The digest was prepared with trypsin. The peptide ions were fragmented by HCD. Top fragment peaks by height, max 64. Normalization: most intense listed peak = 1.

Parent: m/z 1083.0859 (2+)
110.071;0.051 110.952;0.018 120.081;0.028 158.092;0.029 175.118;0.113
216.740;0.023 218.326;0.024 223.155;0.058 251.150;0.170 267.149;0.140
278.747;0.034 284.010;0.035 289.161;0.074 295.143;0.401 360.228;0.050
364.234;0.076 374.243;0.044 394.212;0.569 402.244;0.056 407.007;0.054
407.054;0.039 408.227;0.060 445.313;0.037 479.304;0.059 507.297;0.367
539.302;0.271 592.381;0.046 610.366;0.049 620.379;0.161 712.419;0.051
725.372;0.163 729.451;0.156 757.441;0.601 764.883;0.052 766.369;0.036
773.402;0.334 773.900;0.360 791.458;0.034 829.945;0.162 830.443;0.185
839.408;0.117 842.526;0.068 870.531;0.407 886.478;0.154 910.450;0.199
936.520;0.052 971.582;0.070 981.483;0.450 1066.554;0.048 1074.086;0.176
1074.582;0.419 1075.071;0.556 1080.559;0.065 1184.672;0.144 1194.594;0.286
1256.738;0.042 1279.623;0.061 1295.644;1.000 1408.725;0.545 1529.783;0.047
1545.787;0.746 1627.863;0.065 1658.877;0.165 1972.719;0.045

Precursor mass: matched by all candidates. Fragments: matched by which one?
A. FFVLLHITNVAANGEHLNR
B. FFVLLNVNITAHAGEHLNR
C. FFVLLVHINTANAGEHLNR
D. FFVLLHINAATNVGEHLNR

Option A, FFVLLHITNVAANGEHLNR. How many b and y ions match? 25 for A, 14 for B, 17 for C and 18 for D.

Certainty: 99%
Assignments: y(12) (1295.64), y(14) (1545.79), b(6) (757.44), b(3) (394.21), y(13) (1408.73), y(9) (981.48), prec-NH3++ (1074.58), b(7) (870.53), b(2) (295.14), b(4) (507.30), y(14)++ isotope (773.90), y(14)++ (773.40), y(11) (1194.59), y(4) (539.30), y(8) (910.45), y(15)++ isotope (830.44), prec-H2O++ (1074.09), int. LH (251.15), y(15) (1658.88), y(6) (725.37), y(15)++ (829.95), b(5) (620.38), y(16)++ (886.48), b(10) (1184.67), a(2) (267.15), y(7) (839.41), y(1) (175.12), int. LLH (364.23), y(2) (289.16), b(8) (971.58), a(7) (842.53), y(10) (1080.56), a(4) (479.30), int. LH-CO (223.16), y(3) (402.24), y(14)-NH3++ (764.88), H immonium (110.07), int. FVL (360.23), a(5) (592.38), y(1)-NH3 (158.09), F immonium (120.08)